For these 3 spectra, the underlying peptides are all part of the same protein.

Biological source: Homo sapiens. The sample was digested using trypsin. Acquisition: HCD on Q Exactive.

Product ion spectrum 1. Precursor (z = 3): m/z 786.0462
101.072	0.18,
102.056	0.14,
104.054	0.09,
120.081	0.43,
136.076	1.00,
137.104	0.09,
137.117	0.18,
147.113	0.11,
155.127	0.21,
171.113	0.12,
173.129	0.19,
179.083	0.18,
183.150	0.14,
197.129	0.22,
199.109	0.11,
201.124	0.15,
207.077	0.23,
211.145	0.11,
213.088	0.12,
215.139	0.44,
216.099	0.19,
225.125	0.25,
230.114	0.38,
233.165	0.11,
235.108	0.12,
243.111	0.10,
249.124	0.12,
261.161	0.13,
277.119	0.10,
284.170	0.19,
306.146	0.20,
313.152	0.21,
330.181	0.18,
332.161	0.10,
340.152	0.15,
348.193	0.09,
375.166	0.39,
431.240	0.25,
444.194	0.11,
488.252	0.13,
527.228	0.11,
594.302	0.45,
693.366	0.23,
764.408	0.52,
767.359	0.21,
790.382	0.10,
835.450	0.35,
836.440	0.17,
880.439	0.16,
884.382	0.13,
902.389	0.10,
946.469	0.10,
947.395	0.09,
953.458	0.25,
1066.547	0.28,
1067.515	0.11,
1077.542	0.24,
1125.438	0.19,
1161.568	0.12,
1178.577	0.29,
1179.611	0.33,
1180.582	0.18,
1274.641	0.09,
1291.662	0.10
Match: ELDPTNMTYITNQAAVYFEK[Label:13C(6)15N(2)]
Certainty: very high, 99%
Labelled peaks:
136.076: imm. Y
764.408: y6
594.302: y4
215.139: a2
120.081: imm. F
835.450: y7
1178.577: y10
431.240: y3
225.125: b2-H2O
1077.542: y9
693.366: y5
155.127: y1
313.152: int(PTN)
284.170: y2
216.099: int(TN)
101.072: imm. Q
137.117: y1-H2O
340.152: b3-H2O
102.056: a1
884.382: b8-H2O
171.113: int(AV)
1161.568: y10-NH3
213.088: int(DP)
249.124: int(FE-CO)
444.194: int(PTNM)
199.109: int(PT)
243.111: int(NQ)
1291.662: y11
902.389: b8
277.119: int(FE)
946.469: y8-NH3
1274.641: y11-NH3
104.054: imm. M

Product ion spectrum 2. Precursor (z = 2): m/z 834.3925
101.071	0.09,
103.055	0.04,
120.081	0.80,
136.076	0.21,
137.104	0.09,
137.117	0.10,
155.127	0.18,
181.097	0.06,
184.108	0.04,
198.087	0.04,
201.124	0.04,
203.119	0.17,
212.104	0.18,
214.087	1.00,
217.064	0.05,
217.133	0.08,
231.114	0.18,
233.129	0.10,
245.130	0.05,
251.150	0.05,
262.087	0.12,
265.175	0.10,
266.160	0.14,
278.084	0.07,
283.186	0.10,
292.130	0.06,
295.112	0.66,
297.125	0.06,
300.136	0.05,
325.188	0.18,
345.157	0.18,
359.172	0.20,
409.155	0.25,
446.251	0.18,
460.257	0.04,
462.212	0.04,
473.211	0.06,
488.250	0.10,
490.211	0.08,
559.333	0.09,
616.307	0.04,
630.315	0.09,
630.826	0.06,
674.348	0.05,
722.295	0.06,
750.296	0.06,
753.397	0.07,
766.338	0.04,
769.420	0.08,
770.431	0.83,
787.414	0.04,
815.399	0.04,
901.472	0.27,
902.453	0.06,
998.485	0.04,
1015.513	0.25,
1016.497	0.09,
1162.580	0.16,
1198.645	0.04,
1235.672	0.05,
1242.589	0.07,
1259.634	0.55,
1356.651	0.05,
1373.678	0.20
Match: FM[Oxidation]NPFNMPNLYQK[Label:13C(6)15N(2)]
Certainty: very high, 99%
Labelled peaks:
770.431: y6
120.081: imm. F
295.112: b2
1259.634: y10
901.472: y7
409.155: b3
1015.513: y8
136.076: imm. Y
359.172: int(NPF)
1373.678: y11
446.251: y3
231.114: b2-CH4SO
345.157: b3-CH4SO
155.127: y1
212.104: int(NP)
325.188: int(PNL)
1162.580: y9
266.160: y2-NH3
262.087: int(M[Oxidation]N)
488.250: int(PNLY)
265.175: y2-H2O
283.186: y2
137.117: y1-H2O
630.315: y10 2+
101.071: imm. Q
559.333: y4
490.211: int(PFNM)
217.133: int(PF-CO)
753.397: y6-NH3
750.296: b6-NH3
292.130: int(YQ)
1356.651: y11-NH3
245.130: int(PF)
616.307: int(PNLYQ)
998.485: y8-NH3
184.108: int(NP-CO)

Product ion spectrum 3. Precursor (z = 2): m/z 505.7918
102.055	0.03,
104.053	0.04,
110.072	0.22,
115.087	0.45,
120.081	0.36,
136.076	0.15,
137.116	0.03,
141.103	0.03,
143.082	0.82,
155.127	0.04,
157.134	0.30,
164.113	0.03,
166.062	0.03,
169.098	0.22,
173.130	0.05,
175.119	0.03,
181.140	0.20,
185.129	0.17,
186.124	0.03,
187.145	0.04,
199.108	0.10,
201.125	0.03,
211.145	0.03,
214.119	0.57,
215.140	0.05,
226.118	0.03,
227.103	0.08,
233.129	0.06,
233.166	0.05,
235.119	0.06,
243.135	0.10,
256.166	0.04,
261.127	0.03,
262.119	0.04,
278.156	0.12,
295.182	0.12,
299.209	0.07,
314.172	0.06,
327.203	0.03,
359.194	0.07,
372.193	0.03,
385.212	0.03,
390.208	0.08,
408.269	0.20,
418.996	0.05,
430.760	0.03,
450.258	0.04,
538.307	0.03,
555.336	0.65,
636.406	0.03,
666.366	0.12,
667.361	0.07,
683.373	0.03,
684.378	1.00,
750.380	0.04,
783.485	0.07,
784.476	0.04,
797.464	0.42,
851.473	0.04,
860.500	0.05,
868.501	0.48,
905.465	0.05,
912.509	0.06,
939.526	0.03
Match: AAALEFLNR[Label:13C(6)]
Certainty: very high, 99%
Labelled peaks:
684.378: y5
143.082: b2
555.336: y4
214.119: b3
868.501: y7
115.087: a2
797.464: y6
120.081: imm. F
157.134: int(AL-CO)
408.269: y3
181.140: y1
185.129: int(AL)
295.182: y2
278.156: y2-NH3
666.366: y5-H2O
243.135: int(LE)
299.209: a4
314.172: int(ALE)
215.140: int(LE-CO)
256.166: int(AAL)
851.473: y7-NH3
164.113: y1-NH3
327.203: b4
538.307: y4-NH3
186.124: a3
385.212: int(AALE)
102.055: imm. E

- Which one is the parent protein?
  Stress-induced-phosphoprotein 1 (STIP1, P31948).

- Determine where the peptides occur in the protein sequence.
  AAALEFLNR (79-87), FMNPFNMPNLYQK (124-136), ELDPTNMTYITNQAAVYFEK (253-272).

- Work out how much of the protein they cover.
  42 of the 543 residues, or 8%.